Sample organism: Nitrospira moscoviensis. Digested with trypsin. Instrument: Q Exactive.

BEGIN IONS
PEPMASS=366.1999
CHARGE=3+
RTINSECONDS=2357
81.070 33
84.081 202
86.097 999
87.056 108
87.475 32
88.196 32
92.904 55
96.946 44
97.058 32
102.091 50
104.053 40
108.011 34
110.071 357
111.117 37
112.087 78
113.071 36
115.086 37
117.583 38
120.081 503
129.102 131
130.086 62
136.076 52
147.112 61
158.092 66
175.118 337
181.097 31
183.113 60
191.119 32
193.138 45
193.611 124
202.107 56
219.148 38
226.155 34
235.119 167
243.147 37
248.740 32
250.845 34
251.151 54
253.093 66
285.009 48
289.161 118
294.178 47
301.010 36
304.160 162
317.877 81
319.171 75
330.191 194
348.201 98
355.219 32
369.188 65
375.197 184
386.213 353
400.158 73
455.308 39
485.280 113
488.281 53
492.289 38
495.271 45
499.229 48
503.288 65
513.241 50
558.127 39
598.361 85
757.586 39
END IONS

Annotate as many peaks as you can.
- 175.12: y1 +R
- 289.16: y3 +GG
- 386.21: y4 +P
- 193.61: y4++
- 485.28: y5 +V
- 243.15: y5++
- 598.36: y6 +L
- 499.23: b4
- 158.09: y1-NH3
- 369.19: y4-NH3
- 219.15: a2
- 251.15: HL internal
- 253.09: DH internal
- 400.16: FDH internal
- 513.24: FDHL internal
- 86.10: Imm-L/I
- 110.07: Imm-H
- 112.09: Imm-R-NH3
- 120.08: Imm-F

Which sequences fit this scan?
VFDHLVPGGR, probability 98%

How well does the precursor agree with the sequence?
The theoretical value, m/z 366.2015, yields a relative error of -4.2 ppm.

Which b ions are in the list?
b4.

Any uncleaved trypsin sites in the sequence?
No missed sites.

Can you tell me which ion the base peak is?
The signal at m/z 86.097 corresponds to Imm-L/I, namely the immonium ion of leucine or isoleucine.